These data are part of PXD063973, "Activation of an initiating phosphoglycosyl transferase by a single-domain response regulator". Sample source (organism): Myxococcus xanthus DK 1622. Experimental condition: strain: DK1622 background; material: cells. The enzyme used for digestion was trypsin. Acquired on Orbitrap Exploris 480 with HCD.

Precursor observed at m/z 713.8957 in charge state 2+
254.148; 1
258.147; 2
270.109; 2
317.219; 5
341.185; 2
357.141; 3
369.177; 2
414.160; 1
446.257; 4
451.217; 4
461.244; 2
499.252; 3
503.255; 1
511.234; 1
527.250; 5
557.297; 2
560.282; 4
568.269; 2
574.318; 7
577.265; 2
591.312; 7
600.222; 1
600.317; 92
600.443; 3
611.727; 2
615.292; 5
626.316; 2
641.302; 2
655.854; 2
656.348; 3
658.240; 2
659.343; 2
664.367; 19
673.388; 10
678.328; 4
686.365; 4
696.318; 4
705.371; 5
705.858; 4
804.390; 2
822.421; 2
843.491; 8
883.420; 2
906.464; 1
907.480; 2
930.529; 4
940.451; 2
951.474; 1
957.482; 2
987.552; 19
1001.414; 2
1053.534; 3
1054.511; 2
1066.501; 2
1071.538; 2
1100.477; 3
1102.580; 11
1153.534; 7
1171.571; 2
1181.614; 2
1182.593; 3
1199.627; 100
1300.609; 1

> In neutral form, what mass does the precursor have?
It is 1425.777 Da, since (m/z − 1.00728) × 2 gives that value.

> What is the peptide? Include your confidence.
VKPDGSGIVQEGLK 0.99

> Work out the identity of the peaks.
y12 = 1199.63, y12++ = 600.32, y13++ = 664.37, y10 = 987.55, y11 = 1102.58, y6 = 673.39, y8 = 843.49, y5 = 574.32, y12-H2O++ = 591.31, internal PDGSGI = 527.25, y3 = 317.22, y4 = 446.26, y9 = 930.53, y12-NH3 = 1182.59, internal PDGS = 357.14, y13-NH3++ = 655.85, y12-H2O = 1181.61, internal PDG = 270.11, internal SGI = 258.15, internal KPD = 341.19, y5-NH3 = 557.30, internal PDGSG = 414.16